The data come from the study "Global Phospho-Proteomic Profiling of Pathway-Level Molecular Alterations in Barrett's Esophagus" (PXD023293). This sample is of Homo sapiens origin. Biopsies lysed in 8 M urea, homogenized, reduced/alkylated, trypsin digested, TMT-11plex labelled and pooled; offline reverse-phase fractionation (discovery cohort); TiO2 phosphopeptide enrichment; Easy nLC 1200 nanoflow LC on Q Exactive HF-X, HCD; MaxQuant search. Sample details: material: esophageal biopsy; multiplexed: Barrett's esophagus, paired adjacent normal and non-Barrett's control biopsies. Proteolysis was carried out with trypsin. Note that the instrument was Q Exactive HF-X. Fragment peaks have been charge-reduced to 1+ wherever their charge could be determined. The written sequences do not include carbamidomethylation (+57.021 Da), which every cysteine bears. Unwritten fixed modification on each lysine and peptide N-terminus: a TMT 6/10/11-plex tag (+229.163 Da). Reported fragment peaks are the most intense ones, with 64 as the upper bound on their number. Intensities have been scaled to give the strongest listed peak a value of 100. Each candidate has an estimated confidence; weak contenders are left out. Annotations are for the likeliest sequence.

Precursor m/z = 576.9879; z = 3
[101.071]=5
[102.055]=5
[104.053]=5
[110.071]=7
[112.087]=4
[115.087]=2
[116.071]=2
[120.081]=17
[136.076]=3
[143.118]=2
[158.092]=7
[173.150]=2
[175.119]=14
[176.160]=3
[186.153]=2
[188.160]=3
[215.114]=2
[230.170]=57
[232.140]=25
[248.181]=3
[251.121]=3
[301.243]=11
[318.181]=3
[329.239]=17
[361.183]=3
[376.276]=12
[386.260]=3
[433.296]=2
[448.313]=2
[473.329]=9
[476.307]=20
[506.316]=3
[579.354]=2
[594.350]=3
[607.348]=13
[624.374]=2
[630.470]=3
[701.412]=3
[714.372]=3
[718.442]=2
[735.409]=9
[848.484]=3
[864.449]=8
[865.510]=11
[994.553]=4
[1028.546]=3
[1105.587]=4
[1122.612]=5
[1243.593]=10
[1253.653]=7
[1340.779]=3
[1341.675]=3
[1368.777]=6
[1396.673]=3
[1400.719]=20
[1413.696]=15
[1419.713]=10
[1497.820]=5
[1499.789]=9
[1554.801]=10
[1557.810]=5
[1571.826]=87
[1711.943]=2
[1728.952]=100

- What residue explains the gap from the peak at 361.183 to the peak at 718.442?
  The interval measures 357.259 and matches lysine (K) with a TMT 6/10/11-plex tag, residue mass 357.258.

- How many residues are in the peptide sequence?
  Peptide length = 10 residues.

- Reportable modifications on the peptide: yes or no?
  No, nothing to report.

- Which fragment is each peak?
  1728.952: prec
230.170: tag ion
232.140: y2
476.307: b2
1400.719: y9
120.081: Imm-F
329.239: b1
175.119: y1
607.348: b3
865.510: y5
301.243: a1
735.409: b4
864.449: b5
158.092: y1-NH3
1253.653: y8
1368.777: b7
101.071: Imm-Q
1497.820: b8
104.053: Imm-M
102.055: Imm-E
1122.612: y7
112.087: Imm-R-NH3
1105.587: y7-NH3
994.553: y6
1340.779: a7
701.412: y4-NH3
361.183: y3
848.484: y5-NH3
215.114: y2-NH3
718.442: y4
448.313: a2
579.354: a3

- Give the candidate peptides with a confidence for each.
  - VFMQEFKEGR: firm

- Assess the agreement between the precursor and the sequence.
  Error in ppm: -0.9 (calculated m/z 576.9884).

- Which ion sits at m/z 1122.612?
  m/z 1122.612 = y7; the last 7 residues (QEFKEGR), charge 1+.

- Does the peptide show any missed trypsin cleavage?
  The enzyme failed to cut after K7, giving a count of 1.